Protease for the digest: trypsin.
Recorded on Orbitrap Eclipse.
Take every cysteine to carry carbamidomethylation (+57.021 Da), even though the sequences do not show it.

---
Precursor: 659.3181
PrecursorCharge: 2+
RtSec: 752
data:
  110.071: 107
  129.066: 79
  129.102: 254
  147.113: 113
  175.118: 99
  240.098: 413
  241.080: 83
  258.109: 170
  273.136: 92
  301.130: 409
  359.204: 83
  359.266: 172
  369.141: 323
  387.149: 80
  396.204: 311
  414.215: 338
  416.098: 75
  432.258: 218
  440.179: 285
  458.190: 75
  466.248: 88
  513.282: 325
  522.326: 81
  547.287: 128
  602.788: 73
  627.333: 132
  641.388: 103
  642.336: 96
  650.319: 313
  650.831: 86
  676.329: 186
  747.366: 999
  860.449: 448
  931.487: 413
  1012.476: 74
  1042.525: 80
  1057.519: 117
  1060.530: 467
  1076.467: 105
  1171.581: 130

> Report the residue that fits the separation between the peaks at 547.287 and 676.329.
The peaks are 129.042 apart, matching glutamate (E) with residue mass 129.043.

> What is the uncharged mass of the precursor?
Multiplying (m/z − 1.00728) by 2 gives a neutral mass of 1316.622 Da.

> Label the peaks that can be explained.
147.113 is y1, 432.258 is y3, 547.287 is y4, 676.329 is y5, 747.366 is y6, 860.449 is y7, 931.487 is y8, 466.248 is y8(2+), 1060.530 is y9, 258.109 is b2, 387.149 is b3, 458.190 is b4, 129.102 is y1-18, 1042.525 is y9-18, 240.098 is b2-18, 241.080 is b2-17, 369.141 is b3-18, 440.179 is b4-18, 650.319 is parent-18(2+)

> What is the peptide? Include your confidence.
EQEAIAEDERK (prob. 99%)

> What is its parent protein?
Gliding-associated protein GAP70 (GAP70, S8F2K4), residues 28 to 38.